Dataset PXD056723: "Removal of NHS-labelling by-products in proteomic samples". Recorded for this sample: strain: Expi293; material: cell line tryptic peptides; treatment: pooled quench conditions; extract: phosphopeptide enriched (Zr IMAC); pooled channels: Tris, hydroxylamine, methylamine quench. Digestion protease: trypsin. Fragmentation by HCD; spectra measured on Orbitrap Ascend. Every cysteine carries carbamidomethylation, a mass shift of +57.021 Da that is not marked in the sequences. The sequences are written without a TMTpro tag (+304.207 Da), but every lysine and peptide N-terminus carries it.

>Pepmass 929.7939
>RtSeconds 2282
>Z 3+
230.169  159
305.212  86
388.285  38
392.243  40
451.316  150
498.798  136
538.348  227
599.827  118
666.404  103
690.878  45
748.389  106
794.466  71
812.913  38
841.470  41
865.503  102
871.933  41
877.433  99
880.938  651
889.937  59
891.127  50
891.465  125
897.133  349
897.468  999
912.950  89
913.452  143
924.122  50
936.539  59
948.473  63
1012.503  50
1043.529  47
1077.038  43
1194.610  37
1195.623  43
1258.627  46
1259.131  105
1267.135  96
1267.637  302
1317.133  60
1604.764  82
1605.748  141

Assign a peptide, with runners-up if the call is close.
1. SKGDSDIS[+79.9663]DEEAAQQSK, probability 0.90
2. SKGDS[+79.9663]DISDEEAAQQSK, probability 0.05

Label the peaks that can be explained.
tag ion 305.212, b1 392.243, y1 451.316, b4^2 498.798, y2 538.348, b6^2 599.827, y3 666.404, b8-98^2 690.878, b9-98^2 748.389, y4 794.466, b10-98^2 812.913, y5 865.503, b11-98^2 877.433, precursor-98^3 897.133, precursor-98^3 isotope 897.468, b12-98^2 912.950, b12-98^2 isotope 913.452, precursor-17^3 924.122, y6 936.539, b13-98^2 948.473, b14-98^2 1012.503, y8 1194.610, y8 isotope 1195.623

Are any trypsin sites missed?
1 found, after K2.

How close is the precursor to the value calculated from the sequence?
The theoretical value, m/z 929.8004, yields a relative error of -7.0 ppm.